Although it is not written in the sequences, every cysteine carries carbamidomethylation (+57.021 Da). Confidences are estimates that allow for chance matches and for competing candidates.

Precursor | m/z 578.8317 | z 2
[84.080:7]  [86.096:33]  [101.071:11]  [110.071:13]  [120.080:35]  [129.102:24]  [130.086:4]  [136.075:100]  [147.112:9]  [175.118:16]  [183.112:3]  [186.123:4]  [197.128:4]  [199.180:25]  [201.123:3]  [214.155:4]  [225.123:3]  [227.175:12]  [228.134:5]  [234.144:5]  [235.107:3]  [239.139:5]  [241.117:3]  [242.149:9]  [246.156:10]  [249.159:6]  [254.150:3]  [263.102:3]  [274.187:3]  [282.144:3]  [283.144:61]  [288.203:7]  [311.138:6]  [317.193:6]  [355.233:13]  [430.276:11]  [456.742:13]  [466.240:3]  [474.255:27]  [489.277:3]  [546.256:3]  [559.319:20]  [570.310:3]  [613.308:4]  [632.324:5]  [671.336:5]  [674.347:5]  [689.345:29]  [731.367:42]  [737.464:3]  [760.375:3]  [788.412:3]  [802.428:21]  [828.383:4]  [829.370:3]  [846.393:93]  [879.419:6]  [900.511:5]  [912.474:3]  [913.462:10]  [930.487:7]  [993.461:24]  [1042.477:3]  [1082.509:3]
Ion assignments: 147.112 y1; 234.144 y2; 474.255 y4; 632.324 y6; 689.345 y7; 802.428 y8; 930.487 y9; 227.175 b2; 355.233 b3; 129.102 y1-H2O; 130.086 y1-NH3; 671.336 y7-H2O; 912.474 y9-H2O; 913.462 y9-NH3; 456.742 y9-H2O++; 199.180 a2; 228.134 internal LGG; 84.080 K-NH3 immonium; 86.096 L/I immonium; 101.071 Q immonium
What it could be:
1. ILQLGGTPE(+14.02)SK 90%
Calculated monoisotopic mass: 1155.6499 Da
Error: -0.9 ppm
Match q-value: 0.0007
Neutral mass: 1155.649 Da
Order not shown by the fragments: G6-T7, P8-E9

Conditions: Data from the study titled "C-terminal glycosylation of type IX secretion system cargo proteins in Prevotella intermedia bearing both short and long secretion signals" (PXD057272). organism=Prevotella intermedia ATCC 25611 = DSM 20706. Sample conditions: strain: ATCC 25611; medium: brain-heart infusion and tryptic soy broth with hemin, vitamin K and cysteine; time: 24 h growth. Digestion enzyme: trypsin. The mass spectrometer used for acquisition was Orbitrap Fusion Lumos.